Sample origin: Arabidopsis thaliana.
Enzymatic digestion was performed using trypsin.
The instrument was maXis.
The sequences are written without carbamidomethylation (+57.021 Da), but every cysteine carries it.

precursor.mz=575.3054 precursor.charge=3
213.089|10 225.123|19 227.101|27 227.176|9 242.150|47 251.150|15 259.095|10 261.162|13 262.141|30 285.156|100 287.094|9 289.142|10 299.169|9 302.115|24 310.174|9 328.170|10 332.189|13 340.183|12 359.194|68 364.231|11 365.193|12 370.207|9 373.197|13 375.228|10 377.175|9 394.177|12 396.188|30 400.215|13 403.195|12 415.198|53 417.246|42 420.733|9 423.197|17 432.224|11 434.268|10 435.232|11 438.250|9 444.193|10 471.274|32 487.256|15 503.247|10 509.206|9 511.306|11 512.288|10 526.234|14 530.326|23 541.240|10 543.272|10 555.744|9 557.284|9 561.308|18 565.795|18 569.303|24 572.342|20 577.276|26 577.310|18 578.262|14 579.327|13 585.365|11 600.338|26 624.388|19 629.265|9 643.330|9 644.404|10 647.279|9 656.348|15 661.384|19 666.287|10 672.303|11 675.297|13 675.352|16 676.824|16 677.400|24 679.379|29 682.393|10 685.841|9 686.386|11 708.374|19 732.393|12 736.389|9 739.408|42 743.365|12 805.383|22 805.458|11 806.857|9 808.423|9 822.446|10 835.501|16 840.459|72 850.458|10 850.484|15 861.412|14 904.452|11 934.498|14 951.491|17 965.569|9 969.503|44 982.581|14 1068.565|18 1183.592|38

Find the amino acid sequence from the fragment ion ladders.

The neutral mass is 1722.894 Da for the 3+ precursor at m/z 575.3054.

y series, read from the C-terminus, beginning at water plus a proton (19.018):
y2 262.141: +243.123 = maybe D + K, or R + S; order not shown
y3 375.228: +113.087 = L/I
y4 512.288: +137.060 = H
y5 569.303: +57.015 = G
y6 682.393: +113.090 = L/I
y7 739.408: +57.015 = G
y8 840.459: +101.051 = T
y9 969.503: +129.044 = E
y10 1068.565: +99.062 = V
y11 1183.592: +115.027 = D
Difference between MH+ and the last y ion: 540.31 = residues not identified by this step

b ions in order from the N-terminus, measured from a proton (1.007):
b2 242.150: +241.143 = maybe L/I + Q; order not shown
b 656.348: +414.198 = residues not identified by this step

Joining the ladders at b 242.150 and y 1183.592: 299.17 = maybe L/I + W; order not shown

That gives (241.143 Da)(299.17 Da)DVETGLGHL(243.123 Da); these steps do not settle the rest. L = Leu or Ile.

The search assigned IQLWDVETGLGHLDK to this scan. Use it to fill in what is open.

IQ weighs 241.143, for the gap of 241.143.
LW weighs 299.163, for the gap of 299.17.
DK weighs 243.122, for the gap of 243.123.
Peptide mass: 1722.894 Da (calculated).

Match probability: 0.99
Peak annotations:
- 225.123: b(2)-NH3+
- 242.150: b(2)+
- 262.141: y(2)+
- 285.156: y(5)++
- 365.193: internal GLGH
- 370.207: y(7)++
- 375.228: y(3)+
- 415.198: internal LWD
- 420.733: y(8)++
- 423.197: internal GHLD
- 512.288: y(4)+
- 569.303: y(5)+
- 656.348: b(5)+
- 675.352: b(12)++
- 676.824: y(12)-NH3++
- 682.393: y(6)+
- 739.408: y(7)+
- 822.446: y(8)-H2O+
- 840.459: y(8)+
- 951.491: y(9)-H2O+
- 969.503: y(9)+
- 1068.565: y(10)+
- 1183.592: y(11)+